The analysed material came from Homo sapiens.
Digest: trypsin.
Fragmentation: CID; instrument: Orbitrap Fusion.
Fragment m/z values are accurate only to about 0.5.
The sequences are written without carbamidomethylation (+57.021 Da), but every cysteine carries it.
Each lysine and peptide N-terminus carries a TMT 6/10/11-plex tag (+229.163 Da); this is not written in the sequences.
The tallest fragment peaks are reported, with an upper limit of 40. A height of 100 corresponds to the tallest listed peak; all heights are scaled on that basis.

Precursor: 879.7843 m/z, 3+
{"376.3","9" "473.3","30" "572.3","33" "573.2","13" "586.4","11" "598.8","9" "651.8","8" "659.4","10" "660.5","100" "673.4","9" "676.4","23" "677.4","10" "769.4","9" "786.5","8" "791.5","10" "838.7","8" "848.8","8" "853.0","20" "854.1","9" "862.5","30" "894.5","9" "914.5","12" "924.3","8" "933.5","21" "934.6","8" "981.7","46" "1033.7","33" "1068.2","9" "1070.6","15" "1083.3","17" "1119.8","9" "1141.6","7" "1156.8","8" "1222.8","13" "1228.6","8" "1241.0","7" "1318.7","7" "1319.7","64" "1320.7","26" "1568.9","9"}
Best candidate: QDVPGPASSGAAAASAHAADWNK (99%)
PTMs: only the fixed ones
Elemental formula: C108[13C]8H179N31[15N]2O37
Theoretical neutral mass: 2636.3349 Da
Precursor mass error: -1.4 ppm
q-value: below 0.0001
Protein: Uveal autoantigen with coiled-coil domains and ankyrin repeats (UACA, Q9BZF9)
Position in protein: 11-33
Protein's organism: Homo sapiens
Matched peaks: y1 +K = 376.3; y3 +WN = 676.4; y4 +D = 791.5; y5 +A = 862.5; y6 +A = 933.5; y7 +H = 1070.6; y8 +A = 1141.6; y9 +S = 1228.6; y20++ = 1033.7; y21++ +V = 1083.3; b2 +QD = 473.3; b3 +V = 572.3; b7 = 894.5; b11++ = 598.8; b17++ = 853.0; b19++ +AA = 924.3; b20++ +D = 981.7; y3-NH3 = 659.4; b3 isotope = 573.2; y3 isotope = 677.4; y6 isotope = 934.6